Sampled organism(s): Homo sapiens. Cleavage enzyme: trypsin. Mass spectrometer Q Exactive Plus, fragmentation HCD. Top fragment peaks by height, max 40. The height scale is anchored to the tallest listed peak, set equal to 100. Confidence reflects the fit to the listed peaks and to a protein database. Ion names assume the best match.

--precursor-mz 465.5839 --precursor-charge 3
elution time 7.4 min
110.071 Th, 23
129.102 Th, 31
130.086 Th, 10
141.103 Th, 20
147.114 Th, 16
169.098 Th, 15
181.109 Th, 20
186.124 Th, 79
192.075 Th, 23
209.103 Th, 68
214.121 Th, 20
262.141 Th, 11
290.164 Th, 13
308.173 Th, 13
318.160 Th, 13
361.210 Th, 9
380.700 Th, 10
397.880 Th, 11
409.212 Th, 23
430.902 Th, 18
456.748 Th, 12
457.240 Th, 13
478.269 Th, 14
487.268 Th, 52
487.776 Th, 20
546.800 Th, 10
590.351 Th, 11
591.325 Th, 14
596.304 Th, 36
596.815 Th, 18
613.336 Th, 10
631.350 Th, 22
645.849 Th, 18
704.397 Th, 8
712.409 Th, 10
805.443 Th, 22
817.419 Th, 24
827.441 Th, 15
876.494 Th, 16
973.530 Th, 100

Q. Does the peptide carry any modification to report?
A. Nope.

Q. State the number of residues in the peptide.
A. It has 13 residues.

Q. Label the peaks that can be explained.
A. 147.114 y1, 262.141 y2, 361.210 y3, 181.109 y3^2, 590.351 y5, 704.397 y6, 805.443 y7, 876.494 y8, 973.530 y9, 487.268 y9^2, 591.325 y11^2, 214.121 b2, 129.102 y1-H2O, 130.086 y1-NH3, 478.269 y9-H2O^2, 546.800 y10-H2O^2, 186.124 a2, 141.103 PA-CO internal, 169.098 PA internal, 209.103 AH internal, 308.173 VAH internal, 613.336 PATNTK internal, 110.071 Imm-H

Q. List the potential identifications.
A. NVAHPATNTKVDK [99%]

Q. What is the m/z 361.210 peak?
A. m/z 361.210 = y3; the last 3 residues (VDK), charge 1+.

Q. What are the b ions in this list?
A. b2.

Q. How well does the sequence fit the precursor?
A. Calculated m/z 465.5844 implies an error of -1.1 ppm.

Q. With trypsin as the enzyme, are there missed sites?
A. Uncut after K10; total 1.